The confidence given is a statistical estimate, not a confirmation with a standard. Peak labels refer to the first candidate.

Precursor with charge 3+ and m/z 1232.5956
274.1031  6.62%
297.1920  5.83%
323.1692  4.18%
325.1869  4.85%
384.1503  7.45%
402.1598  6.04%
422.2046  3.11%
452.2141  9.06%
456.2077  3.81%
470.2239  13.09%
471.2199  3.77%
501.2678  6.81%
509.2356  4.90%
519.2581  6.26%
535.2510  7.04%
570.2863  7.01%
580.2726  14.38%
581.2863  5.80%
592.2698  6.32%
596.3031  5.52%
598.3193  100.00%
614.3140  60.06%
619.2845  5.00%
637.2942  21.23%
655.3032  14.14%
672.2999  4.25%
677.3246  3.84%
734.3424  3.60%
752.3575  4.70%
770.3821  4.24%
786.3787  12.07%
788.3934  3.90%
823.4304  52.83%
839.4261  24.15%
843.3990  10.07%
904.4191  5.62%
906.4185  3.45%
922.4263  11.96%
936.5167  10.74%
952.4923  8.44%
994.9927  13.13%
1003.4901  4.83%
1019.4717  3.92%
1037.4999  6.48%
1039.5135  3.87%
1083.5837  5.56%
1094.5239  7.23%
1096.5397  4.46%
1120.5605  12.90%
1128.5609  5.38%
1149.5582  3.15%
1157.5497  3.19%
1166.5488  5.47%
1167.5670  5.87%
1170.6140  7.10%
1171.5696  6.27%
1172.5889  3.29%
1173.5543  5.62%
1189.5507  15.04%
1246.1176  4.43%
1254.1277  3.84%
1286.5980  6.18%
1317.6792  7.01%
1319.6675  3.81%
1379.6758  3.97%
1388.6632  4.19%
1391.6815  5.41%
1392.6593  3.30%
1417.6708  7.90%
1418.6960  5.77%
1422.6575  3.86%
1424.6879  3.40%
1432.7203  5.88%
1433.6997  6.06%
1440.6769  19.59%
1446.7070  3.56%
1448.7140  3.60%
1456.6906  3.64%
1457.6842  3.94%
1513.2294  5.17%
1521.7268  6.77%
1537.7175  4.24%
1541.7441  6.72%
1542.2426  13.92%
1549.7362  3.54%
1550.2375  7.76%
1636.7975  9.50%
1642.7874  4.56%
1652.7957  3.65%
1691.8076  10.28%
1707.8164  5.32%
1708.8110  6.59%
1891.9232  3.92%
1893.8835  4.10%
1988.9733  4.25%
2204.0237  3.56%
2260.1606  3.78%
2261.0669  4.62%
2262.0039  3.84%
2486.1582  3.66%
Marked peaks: no assignments
Candidates, best first: unassigned
Measured neutral mass: 3694.765 Da

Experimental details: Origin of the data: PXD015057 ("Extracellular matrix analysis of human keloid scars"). The sample was prepared from Homo sapiens. Sample details: material: dermis (de-epithelialized skin); extract: 4 M guanidine hydrochloride (integral ECM fraction). Proteolysis was carried out with trypsin. Mass spectrometer: Q Exactive.